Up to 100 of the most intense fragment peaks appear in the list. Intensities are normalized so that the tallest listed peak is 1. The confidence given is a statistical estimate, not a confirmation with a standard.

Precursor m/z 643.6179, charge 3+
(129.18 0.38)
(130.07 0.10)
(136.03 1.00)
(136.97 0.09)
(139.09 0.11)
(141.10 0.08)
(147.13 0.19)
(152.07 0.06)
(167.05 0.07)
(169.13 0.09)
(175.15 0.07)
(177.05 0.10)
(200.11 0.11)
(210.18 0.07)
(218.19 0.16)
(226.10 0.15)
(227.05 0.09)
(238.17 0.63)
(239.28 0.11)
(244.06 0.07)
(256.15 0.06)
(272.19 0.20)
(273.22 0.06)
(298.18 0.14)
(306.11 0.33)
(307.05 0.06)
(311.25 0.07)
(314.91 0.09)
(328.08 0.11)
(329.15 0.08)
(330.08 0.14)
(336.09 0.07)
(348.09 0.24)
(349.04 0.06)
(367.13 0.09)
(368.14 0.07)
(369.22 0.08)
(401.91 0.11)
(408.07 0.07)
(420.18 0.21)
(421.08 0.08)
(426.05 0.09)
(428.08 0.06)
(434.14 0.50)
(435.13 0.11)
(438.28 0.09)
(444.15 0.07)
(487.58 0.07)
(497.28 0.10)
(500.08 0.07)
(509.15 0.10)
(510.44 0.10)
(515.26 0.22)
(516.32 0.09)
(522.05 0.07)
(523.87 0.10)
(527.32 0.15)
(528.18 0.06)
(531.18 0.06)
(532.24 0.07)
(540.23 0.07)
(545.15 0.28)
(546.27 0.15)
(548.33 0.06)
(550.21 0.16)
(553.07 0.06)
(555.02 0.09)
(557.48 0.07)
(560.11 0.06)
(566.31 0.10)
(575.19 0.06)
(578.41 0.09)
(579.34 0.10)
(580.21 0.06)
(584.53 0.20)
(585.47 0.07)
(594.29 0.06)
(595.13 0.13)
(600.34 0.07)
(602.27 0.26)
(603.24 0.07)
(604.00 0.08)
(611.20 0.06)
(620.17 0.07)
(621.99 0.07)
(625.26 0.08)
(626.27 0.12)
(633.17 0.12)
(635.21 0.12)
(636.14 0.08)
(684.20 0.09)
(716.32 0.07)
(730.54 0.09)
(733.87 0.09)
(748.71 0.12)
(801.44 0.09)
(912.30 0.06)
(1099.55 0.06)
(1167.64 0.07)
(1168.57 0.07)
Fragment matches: 147.13: y1 +K | 218.19: y2 +A | 515.26: y5 +PAE | 602.27: y6 +S | 730.54: y7 +K | 801.44: y8 +A | 633.17: y12++ | 336.09: b3 +S(ph)PA | 500.08: b9++ | 600.34: b11++ +EA | 595.13: b17+++ | 129.18: y1-H2O | 200.11: y2-H2O | 330.08: y3-NH3 | 497.28: y5-H2O | 1167.64: y12-H3PO4 | 167.05: b2-H3PO4 | 238.17: b3-H3PO4 | 438.28: b5-H3PO4 | 566.31: b6-H3PO4 | 516.32: y5 isotope | 603.24: y6 isotope | 1168.57: y12-H3PO4 isotope
Shortlist: {"S(ph)PAEAKS(ph)PAEAKSPAEAK": 0.99}
Chemical formula: C75H127N21O34P2; Theoretical neutral mass: 1927.8330 Da; Share of listed intensity explained: 28%; Bonds covered: 9 of 17; Taxon: Mus musculus; Measured neutral mass: 1927.832 Da

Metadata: Source species: Mus musculus. Instrument for these spectra: Orbitrap Fusion Lumos. Fragment tolerance: 0.5 m/z.